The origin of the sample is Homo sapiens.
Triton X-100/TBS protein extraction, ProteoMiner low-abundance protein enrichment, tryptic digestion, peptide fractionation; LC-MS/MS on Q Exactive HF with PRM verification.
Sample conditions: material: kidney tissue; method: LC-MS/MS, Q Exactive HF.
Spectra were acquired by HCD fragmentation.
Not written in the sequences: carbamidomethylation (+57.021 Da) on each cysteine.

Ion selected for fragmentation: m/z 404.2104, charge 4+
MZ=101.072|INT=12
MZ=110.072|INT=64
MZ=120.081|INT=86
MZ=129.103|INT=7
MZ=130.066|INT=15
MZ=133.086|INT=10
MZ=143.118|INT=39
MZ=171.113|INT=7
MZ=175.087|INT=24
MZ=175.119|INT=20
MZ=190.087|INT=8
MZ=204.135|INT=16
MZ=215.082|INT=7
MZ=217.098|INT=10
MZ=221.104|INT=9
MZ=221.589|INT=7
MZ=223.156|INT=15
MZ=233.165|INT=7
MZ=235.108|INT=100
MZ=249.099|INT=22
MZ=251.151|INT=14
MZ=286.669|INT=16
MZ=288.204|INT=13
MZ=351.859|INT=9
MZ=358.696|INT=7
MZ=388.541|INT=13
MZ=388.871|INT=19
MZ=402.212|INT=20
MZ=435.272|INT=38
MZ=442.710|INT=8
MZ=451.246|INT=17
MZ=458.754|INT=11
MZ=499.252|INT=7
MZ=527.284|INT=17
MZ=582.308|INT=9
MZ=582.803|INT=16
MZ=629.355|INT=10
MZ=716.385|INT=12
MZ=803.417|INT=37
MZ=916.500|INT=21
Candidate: N(deam)FGLQHLSSGHFLR [70%] / NFGLQ(deam)HLSSGHFLR [30%]
The site of the modification is ambiguous.
Protein: Adenylate kinase 4, mitochondrial (AK4, P27144); Organism: Homo sapiens; Neutral mass: 1612.812 Da
Annotation, assuming the first: [(101.072, "immonium Q"), (110.072, "immonium H"), (120.081, "immonium F"), (143.118, "internal GL-CO"), (171.113, "internal GL"), (175.119, "y1"), (223.156, "internal HL-CO"), (235.108, "a2"), (251.151, "internal HL"), (286.669, "y4^2"), (288.204, "y2"), (351.859, "y9^3"), (358.696, "y6^2"), (402.212, "y7^2"), (435.272, "y3"), (451.246, "y12^3"), (458.754, "y8^2"), (527.284, "y9^2"), (582.308, "y10-H2O^2"), (582.803, "y10-NH3^2"), (629.355, "y5"), (716.385, "y6"), (803.417, "y7"), (916.500, "y8")]